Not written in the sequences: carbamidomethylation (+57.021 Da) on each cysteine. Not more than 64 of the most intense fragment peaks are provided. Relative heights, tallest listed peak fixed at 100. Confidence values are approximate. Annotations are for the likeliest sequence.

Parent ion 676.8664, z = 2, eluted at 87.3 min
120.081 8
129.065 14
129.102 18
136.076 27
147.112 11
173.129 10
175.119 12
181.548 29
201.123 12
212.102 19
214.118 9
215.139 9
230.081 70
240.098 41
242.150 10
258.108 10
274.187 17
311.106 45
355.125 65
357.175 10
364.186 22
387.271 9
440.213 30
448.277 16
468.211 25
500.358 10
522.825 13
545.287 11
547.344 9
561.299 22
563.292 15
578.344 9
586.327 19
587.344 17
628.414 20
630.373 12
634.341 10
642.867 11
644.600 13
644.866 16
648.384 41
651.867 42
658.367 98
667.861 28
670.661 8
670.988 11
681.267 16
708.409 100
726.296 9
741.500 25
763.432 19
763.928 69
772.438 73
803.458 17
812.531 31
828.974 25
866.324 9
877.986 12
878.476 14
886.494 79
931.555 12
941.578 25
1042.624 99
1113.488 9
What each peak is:
175.119,y1 +R
274.187,y2 +V
387.271,y3 +I
500.358,y4 +L
628.414,y5 +Q
741.500,y6 +I
812.531,y7 +A
941.578,y8 +E
1042.624,y9 +T
311.106,b2 +YM[+15.9949]
586.327,y10-H2O^2
644.866,precursor-CH4SO^2
667.861,precursor-H2O^2
136.076,immonium Y
Leading candidate: YM[+15.9949]TEAIQLIVR [high, 99%]
Modified residues: oxidation on M2
Precursor mass error: +0.9 ppm
Matched intensity: 24%
Backbone bonds with an ion: 9 of 10
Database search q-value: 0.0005
Protein: Phosphoglucomutase-1 (Pgm1, Q9D0F9)
Position in protein: 66-76
Organism: Mus musculus
Stretches of unproven order: Y1-M2

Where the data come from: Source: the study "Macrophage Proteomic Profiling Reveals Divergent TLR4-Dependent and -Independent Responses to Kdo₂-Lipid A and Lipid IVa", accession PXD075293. The sample was sourced from Mus musculus. Recorded for this sample: strain: immortalized bone-marrow-derived macrophages (iBMDM); material: cells; genotype: wild type; treatment: Pam3CSK4 priming then transfected Kdo2-lipid A (double stimulation); time: 6 h priming then 24 h transfection. Protein cleavage by trypsin. MS/MS on LTQ Orbitrap Elite, fragmentation by HCD.